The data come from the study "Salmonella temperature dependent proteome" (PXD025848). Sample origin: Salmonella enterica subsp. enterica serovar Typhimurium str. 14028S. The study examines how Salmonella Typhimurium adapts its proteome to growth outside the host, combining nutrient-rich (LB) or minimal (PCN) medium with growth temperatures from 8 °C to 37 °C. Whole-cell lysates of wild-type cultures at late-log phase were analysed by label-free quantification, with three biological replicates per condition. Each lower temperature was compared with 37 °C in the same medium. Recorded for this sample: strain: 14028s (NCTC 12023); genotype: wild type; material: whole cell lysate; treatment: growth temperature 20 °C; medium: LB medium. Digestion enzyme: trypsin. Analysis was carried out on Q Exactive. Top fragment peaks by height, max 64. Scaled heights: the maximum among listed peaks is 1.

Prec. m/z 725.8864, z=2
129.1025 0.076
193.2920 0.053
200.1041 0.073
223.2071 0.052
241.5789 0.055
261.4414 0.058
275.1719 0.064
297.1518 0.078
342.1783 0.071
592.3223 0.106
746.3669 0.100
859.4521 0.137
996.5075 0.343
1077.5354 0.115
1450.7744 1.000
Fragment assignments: {"y3+": 275.17, "y7+": 746.37, "y8+": 859.45, "y9+": 996.51, "b3+": 200.10, "b5+": 342.18, "b7+": 592.32, "b11+": 1077.54, "y1-H2O+": 129.10, "p+": 1450.77}
Proposed peptide: AGAAALHIEDQVGAK, probability 99%
Mods: none
Formula: C62H103N19O21
Precursor mass error: +0.5 ppm
Intensity explained: 88%
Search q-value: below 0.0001
Order not fixed by the main ion series: A1-A3, E9-Q11, G13-K15